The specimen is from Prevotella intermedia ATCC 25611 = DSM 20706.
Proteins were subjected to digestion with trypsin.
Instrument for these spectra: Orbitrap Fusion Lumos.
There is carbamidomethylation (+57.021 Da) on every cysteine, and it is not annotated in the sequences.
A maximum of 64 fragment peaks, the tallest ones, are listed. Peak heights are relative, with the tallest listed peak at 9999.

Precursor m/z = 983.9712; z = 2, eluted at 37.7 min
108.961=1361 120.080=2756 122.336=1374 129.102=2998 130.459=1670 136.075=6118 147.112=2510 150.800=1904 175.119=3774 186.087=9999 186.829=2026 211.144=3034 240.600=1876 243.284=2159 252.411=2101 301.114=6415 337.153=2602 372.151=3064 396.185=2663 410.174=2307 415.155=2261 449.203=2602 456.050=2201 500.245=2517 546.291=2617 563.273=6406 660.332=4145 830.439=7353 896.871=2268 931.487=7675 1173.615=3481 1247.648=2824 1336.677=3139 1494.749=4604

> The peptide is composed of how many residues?
Residue count: 19.

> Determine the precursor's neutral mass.
1965.928 Da. Working: subtract the proton mass 1.00728 from the m/z, then multiply by 2.

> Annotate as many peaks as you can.
* 147.11 = y1
* 546.29 = y5
* 660.33 = y6
* 830.44 = y8
* 931.49 = y9
* 1173.62 = y11
* 1336.68 = y12
* 1494.75 = y14
* 186.09 = b2
* 301.11 = b3
* 372.15 = b4
* 129.10 = y1-H2O
* 415.16 = NNDA internal
* 136.08 = imm. Y

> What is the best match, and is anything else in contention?
1) NADATGTYELTGLNNDAVK | 99%

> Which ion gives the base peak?
For m/z 186.087, the assignment is b2: the first 2 residues (NA), charge 1+.

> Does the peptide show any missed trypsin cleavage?
Zero missed sites.

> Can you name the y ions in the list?
y1, y5, y6, y8, y9, y11, y12 and y14.

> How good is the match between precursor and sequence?
Calculated m/z: 983.9713; error: -0.1 ppm.